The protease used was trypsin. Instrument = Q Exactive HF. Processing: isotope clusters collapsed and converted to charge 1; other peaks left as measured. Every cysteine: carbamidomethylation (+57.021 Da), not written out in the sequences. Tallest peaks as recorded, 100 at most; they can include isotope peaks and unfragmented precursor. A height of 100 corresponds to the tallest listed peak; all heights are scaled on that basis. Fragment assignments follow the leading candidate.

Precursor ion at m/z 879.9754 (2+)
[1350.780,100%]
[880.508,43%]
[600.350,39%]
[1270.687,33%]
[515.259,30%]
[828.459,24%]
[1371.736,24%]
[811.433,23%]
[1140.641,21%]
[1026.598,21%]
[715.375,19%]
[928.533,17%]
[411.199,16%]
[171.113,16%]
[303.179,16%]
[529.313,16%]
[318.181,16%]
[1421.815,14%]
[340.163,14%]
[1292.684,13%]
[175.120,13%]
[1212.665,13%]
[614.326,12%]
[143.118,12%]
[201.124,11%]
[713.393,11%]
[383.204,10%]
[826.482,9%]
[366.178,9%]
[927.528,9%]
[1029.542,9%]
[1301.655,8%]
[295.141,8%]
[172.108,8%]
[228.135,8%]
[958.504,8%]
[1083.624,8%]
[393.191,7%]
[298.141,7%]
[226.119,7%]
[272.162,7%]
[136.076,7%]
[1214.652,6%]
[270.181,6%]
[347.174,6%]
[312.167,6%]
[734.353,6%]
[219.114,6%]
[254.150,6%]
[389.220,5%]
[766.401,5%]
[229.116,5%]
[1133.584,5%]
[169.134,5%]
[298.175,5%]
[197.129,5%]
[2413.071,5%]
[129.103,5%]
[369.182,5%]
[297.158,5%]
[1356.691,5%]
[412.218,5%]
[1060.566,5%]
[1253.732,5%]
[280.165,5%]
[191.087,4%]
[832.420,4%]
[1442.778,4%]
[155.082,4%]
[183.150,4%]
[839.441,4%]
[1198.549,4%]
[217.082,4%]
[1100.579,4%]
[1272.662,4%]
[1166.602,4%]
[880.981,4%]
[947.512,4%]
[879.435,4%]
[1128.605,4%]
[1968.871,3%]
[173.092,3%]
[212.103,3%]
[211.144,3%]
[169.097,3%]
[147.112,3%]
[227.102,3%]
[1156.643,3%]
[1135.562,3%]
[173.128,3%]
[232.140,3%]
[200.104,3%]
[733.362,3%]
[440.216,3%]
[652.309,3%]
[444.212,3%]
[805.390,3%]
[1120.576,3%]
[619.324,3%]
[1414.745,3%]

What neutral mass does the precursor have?
Evaluating 2 × (m/z − 1.00728) gives 1757.936 Da.

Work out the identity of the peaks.
175.12 y1; 232.14 y2; 529.31 y5; 600.35 y6; 715.38 y7; 828.46 y8; 927.53 y9; 1026.60 y10; 1212.67 y12; 171.11 b2; 318.18 b3; 389.22 b4; 733.36 b8; 832.42 b9; 811.43 y8-NH3; 143.12 a2; 280.17 int. PLS-H2O; 298.18 int. PLS

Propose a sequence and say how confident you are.
AVFATGGEVVLDAPLSGR
How sure: firm